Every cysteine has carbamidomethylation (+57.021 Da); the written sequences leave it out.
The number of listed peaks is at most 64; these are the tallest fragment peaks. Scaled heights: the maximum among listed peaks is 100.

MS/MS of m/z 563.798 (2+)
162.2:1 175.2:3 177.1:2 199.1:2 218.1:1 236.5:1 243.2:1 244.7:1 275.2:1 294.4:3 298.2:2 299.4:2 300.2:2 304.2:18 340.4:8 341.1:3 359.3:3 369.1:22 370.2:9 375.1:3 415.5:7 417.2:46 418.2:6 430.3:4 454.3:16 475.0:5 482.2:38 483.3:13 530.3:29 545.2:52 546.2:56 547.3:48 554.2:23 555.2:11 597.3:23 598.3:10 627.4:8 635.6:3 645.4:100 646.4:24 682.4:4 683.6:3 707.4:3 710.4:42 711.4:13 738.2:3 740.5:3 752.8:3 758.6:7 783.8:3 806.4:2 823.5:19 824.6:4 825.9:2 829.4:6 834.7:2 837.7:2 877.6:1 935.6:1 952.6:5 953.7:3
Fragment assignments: 175.2 y1+ +R, 304.2 y2+ +E, 417.2 y3+ +L, 530.3 y4+ +I, 645.4 y5+ +D, 758.6 y6+ +L, 829.4 y7+ +A, 415.5 y7++, 298.2 b2+ +[Gln->pyro-Glu]-QW, 369.1 b3+ +A, 482.2 b4+ +L, 597.3 b5+ +D, 710.4 b6+ +I, 823.5 b7+ +L, 952.6 b8+ +E, 627.4 y5-H2O+, 740.5 y6-H2O+, 806.4 b7-NH3+, 454.3 a4+, 682.4 a6+, 418.2 y3+ M+1, 483.3 b4+ M+1, 598.3 b5+ M+1, 646.4 y5+ M+1, 711.4 b6+ M+1, 824.6 b7+ M+1, 953.7 b8+ M+1
Peptide candidates:
  [Gln->pyro-Glu]-QWALDILER (very strong, 99%)
Monoisotopic mass: 1125.5819 Da
Intensity explained: 64%
Cleavages seen: 7 of 8
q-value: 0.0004
Neutral mass: 1125.581 Da

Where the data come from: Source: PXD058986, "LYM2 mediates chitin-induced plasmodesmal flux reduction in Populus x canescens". This one is from Populus tremula x Populus alba. Leaf extract chitin magnetic-bead pull-down, SDS-PAGE, excised gel region in-gel trypsin digest, C18 stage tip; nanoLC on Acclaim PepMap RSLC, Orbitrap Velos Pro, data-dependent top15 CID in ion trap (MaxQuant peak lists). Protein digestion was performed with trypsin. Instrument used: LTQ Orbitrap Velos. Expect fragment mass errors of up to 0.5 m/z.